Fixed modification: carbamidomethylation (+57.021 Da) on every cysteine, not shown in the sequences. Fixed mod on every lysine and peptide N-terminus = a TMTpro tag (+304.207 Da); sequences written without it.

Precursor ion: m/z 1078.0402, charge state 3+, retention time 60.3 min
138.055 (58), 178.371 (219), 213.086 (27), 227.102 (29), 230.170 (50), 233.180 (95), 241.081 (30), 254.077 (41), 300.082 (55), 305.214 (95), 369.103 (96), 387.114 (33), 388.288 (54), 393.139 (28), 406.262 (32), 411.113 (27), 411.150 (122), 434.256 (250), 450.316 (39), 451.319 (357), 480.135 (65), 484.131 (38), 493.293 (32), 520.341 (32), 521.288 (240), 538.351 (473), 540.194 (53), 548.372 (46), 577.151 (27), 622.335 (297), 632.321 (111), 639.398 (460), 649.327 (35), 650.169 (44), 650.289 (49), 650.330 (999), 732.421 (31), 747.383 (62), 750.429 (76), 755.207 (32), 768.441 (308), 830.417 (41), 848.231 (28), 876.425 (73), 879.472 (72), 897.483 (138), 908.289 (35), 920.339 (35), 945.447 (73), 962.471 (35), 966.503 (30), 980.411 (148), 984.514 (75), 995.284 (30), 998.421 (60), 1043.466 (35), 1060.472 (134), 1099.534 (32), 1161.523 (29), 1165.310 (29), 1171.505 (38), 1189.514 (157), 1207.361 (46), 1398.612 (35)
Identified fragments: 451.319 = y1, 538.351 = y2, 639.398 = y3, 768.441 = y4, 897.483 = y5, 984.514 = y6, 1099.534 = y7, 434.256 = b1, 521.288 = b2, 650.330 = b3, 747.383 = b4, 876.425 = b5, 520.341 = y2-H2O, 750.429 = y4-H2O, 879.472 = y5-H2O, 966.503 = y6-H2O, 1398.612 = y10-H3PO4, 632.321 = b3-H2O, 945.447 = b6-H3PO4, 1060.472 = b7-H3PO4, 1189.514 = b8-H3PO4, 406.262 = a1, 493.293 = a2, 622.335 = a3, 227.102 = int. EP, 305.214 = whole tag
Best match: ESEPES[Phospho]DES[Phospho]S[Phospho]DDDS[Phospho]DSEETSK
Conf.: 0.95
PTMs: phosphorylation on S6, phosphorylation on S9, phosphorylation on S10 and phosphorylation on S14 | Chemical formula: C102[13C]14H184N24[15N]4O70P4 | Theoretical neutral mass: 3231.1001 Da | Precursor mass error: -0.4 ppm | Explained intensity: 70% | Bonds covered: 12 of 20 | Stretches of unproven order: S6-S14

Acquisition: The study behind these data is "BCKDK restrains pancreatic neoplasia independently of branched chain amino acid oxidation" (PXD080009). The sample was taken from Mus musculus. The proteins underwent trypsin digestion. Which instrument and fragmentation? Orbitrap Fusion Lumos and HCD.